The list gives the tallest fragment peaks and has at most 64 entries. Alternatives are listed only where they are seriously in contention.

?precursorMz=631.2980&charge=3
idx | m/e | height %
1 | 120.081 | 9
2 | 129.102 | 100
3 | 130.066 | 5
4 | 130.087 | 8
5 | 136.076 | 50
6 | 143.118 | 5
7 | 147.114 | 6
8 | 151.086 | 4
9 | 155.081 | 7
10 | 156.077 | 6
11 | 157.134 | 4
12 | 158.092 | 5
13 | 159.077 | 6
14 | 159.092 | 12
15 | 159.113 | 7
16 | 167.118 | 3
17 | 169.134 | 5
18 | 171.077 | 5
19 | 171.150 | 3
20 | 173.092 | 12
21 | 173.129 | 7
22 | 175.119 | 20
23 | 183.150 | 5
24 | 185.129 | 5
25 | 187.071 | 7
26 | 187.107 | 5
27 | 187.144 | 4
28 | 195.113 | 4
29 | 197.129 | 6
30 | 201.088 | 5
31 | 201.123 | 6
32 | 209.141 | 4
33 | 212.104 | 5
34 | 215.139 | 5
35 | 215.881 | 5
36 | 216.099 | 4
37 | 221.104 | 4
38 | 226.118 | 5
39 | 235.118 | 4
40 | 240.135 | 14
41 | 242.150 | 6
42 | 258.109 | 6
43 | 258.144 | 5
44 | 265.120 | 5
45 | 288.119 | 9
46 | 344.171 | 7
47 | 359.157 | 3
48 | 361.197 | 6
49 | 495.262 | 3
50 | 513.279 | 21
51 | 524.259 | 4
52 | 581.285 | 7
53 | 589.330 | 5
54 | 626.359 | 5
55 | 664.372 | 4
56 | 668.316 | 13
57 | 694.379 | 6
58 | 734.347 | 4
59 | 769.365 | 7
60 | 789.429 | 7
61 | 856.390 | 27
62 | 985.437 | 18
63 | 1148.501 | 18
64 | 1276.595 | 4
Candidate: KTADAEKYESTSGYWR (almost certain, 99%)
Modifications: none
Chemical formula: C83H122N22O29
Precursor error: -1.4 ppm
Explained intensity: 37%
Bonds covered: 10 of 15
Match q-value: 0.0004
Order taken from the database: K1-E6
Peak identities:
| m/z | ion |
|---|---|
| 136.076 | imm Y |
| 158.092 | y1-NH3+ |
| 159.092 | imm W |
| 175.119 | y1+ |
| 258.109 | internal ADA |
| 288.119 | internal TAD |
| 344.171 | y2-NH3+ |
| 359.157 | internal TADA |
| 361.197 | y2+ |
| 524.259 | y3+ |
| 581.285 | y4+ |
| 668.316 | y5+ |
| 769.365 | y6+ |
| 856.390 | y7+ |
| 985.437 | y8+ |
| 1148.501 | y9+ |
| 1276.595 | y10+ |

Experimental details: Experimental condition: material: conidial surface peptides (trypsin shaving); medium: potato dextrose agar. Proteolysis was carried out with trypsin. MS used: Q Exactive HF.